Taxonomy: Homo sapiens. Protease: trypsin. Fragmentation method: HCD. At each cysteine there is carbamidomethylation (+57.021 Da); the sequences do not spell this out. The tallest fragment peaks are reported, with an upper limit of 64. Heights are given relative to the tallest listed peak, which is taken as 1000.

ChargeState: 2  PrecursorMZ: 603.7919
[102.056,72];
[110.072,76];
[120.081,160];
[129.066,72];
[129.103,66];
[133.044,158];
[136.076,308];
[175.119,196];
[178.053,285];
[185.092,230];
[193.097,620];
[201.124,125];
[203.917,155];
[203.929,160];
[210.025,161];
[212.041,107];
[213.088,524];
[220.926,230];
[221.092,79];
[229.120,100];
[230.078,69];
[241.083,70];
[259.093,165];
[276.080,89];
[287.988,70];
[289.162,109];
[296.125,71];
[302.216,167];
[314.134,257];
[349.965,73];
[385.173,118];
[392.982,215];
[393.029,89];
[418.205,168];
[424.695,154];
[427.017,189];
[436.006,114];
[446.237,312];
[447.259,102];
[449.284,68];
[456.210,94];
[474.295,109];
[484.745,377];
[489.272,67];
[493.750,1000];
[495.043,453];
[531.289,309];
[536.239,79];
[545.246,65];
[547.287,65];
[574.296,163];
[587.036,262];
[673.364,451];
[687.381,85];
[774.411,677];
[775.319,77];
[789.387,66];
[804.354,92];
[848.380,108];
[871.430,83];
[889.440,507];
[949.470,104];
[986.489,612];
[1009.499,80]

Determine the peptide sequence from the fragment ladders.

For the precursor at m/z 603.7919 in charge state 2+, the neutral mass is 1205.569 Da.

The y series is read from the C-terminus and starts from water plus a proton (19.018):
y1 175.119: +156.101 = R
y2 289.162: +114.043 = N
y3 418.205: +129.043 = E
y4 531.289: +113.084 = L/I
y6 673.364: +142.075 = a mass that would fit A + A
y7 774.411: +101.047 = T
y8 889.440: +115.029 = D
y9 986.489: +97.049 = P
Step from the last y ion to MH+: 220.09 = a gap that could be G + Y

Reading, N- to C-terminus: <220.09>PDT<142.075>LENR (unresolved stretches are given as masses). L is written for L/I.

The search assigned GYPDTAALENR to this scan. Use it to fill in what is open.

220.09 Da is GY, whose residues add up to 220.085.
142.075 Da is AA, whose residues add up to 142.074.
Its calculated mass is 1205.568 Da, and the precursor gives 1205.569.

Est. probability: 99%
Identified fragments: y1 = 175.119, y2 = 289.162, y3 = 418.205, y4 = 531.289, y6 = 673.364, y7 = 774.411, y8 = 889.440, y9 = 986.489, y9++ = 493.750, b2 = 221.092, y8-H2O = 871.430, y9-H2O++ = 484.745, a2 = 193.097, PD-CO internal = 185.092, PD internal = 213.088, PDT-H2O internal = 296.125, PDT internal = 314.134, PDTA internal = 385.173, PDTAA internal = 456.210, imm. E = 102.056, imm. Y = 136.076